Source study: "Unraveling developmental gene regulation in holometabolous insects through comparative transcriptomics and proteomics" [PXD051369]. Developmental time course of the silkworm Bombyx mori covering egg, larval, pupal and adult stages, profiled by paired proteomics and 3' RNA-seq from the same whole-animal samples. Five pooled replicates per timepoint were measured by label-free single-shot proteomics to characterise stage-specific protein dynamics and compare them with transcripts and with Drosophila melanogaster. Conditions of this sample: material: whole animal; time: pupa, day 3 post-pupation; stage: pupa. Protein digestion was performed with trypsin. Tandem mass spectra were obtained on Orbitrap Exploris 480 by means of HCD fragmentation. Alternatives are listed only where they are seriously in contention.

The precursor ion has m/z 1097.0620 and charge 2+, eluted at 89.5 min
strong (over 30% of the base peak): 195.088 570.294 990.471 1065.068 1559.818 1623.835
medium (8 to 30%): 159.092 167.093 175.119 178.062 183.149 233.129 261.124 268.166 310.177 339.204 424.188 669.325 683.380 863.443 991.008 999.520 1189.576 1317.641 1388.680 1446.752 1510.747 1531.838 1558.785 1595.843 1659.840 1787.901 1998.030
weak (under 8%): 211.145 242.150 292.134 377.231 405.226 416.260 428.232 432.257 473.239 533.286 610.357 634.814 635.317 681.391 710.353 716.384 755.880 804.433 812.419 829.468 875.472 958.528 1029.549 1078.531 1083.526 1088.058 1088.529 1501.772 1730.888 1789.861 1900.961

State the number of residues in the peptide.
Residues: 18.

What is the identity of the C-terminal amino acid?
K = lysine.

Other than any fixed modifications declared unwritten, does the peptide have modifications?
Yes, this peptide has oxidation on M9.

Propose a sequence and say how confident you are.
GAIWPRPQM[Oxidation]QSIEIPYYK (very strong, 99%)

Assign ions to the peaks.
{"310.177": "y2", "473.239": "y3", "570.294": "y4", "683.380": "y5", "812.419": "y6", "242.150": "b3", "428.232": "b4", "681.391": "b6", "634.814": "b11^2+", "1510.747": "b13", "755.880": "b13^2+", "1623.835": "b14", "635.317": "y10-18^2+", "1446.752": "b13-64", "1595.843": "a14", "1065.068": "parent-64^2+", "1088.058": "parent-18^2+", "424.188": "int(PYY)", "159.092": "imm W"}
Probable second peptide in the scan: GHPLGATGLAQC[Carbamidomethyl]AELNWQLR, 2+, precursor 1096.56. Ions: y1 175.119, b2 195.088, b4 405.226, y3 416.260, b6 533.286, y5 716.384, b9 804.433, y6 829.468, b10 875.472, y8 1029.549, y9 1189.576, y10 1317.641, y11 1388.680, y13 1558.785, y14 1659.840, y18 1998.030